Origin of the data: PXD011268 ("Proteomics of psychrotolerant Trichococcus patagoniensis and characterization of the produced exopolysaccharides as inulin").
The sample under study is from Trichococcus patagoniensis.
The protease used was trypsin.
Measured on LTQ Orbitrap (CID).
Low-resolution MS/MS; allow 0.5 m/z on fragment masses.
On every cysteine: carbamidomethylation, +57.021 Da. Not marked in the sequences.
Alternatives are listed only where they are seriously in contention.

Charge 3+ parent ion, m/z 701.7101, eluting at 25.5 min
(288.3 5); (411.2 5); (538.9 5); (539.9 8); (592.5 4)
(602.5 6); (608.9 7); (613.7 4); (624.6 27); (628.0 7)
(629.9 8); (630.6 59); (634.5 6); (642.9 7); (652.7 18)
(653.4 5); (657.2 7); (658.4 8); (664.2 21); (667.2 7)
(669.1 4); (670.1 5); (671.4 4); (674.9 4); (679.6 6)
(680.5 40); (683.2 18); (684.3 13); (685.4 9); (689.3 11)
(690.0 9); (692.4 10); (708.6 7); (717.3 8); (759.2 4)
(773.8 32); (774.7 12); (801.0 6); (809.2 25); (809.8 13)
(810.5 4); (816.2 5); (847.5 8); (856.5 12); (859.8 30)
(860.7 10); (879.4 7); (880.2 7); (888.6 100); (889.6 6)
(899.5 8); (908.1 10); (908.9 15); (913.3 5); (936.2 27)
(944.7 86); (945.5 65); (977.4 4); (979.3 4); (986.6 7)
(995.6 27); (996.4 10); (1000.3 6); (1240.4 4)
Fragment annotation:
  288.3 y2 +IR
  692.4 y5 +KM(ox)E
  411.2 y6^2+ +E
  652.7 y10^2+
  717.3 y11^2+ +E
  773.8 y12^2+ +L
  809.2 y13^2+ +A
  859.8 y14^2+ +T
  888.6 y15^2+ +G
  944.7 y16^2+ +I
  630.6 y16^3+
  995.6 y17^2+ +T
  664.2 y17^3+
  908.9 b16^2+
  936.2 y16-H2O^2+
  899.5 b16-H2O^2+
  539.9 y8^2+ or y13^3+
Proposed sequence: ITIGTALEPEKEEKM(ox)EIR
Certainty: almost certain
Modified residues: oxidation on M15; Molecular formula: C90H155N23O32S; Intensity explained: 52%; Bonds covered: 11 of 17; Source protein: Cell shape-determining protein MreB (mreB, A0A2T5IN65); Residues: 207-224; Taxon: Trichococcus patagoniensis; Stretches of unproven order: P9-E12, K14-E16, I17-R18